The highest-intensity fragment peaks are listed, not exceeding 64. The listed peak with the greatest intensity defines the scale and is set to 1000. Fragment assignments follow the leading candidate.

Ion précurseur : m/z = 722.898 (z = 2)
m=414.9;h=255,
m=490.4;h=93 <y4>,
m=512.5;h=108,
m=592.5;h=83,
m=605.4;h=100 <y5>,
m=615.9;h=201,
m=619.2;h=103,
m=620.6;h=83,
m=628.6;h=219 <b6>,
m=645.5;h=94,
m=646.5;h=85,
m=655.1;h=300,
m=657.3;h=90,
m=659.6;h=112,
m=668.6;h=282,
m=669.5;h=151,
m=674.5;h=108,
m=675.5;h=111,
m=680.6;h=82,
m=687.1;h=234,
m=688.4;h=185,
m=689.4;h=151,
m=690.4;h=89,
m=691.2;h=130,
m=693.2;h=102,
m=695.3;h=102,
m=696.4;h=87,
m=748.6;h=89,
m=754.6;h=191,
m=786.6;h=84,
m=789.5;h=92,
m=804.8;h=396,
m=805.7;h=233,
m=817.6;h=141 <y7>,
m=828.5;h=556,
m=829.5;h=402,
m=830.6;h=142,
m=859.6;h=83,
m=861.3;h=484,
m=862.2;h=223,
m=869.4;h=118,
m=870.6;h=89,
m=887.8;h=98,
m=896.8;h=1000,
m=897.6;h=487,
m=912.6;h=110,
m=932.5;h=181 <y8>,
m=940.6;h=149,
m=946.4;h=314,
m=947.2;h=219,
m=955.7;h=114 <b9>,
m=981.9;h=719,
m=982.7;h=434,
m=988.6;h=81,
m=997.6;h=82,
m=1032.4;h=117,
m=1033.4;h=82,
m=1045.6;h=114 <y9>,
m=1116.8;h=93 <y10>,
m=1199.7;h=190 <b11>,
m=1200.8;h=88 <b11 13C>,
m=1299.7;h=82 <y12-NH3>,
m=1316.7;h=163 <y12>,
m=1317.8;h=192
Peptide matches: {"KSLALDIVDEDVK": "probable, 90%"}
Mods: none
Formula: C63H109N15O23
Intensity explained: 13%
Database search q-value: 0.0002
Taxon: Homo sapiens
Precursor neutral mass: 1443.781 Da
Order not fixed by the main ion series: S2-L3, I7-V8, E10-D11, V12-K13

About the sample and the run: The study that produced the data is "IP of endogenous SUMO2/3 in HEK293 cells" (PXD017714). The sample originates from Homo sapiens. Sample details: strain: HEK293 Flp-In T-REx; material: cells; genotype: tetracycline-inducible BirA*-glucocorticoid receptor (wild type GR); treatment: vehicle (ethanol); time: 2 h; temperature: heat shock 43 °C; extract: SUMO2/3 immunoprecipitation. For digestion, trypsin was used. Instrument: LTQ Orbitrap Elite; fragmentation: CID. Fragment m/z values are accurate only to about 0.5.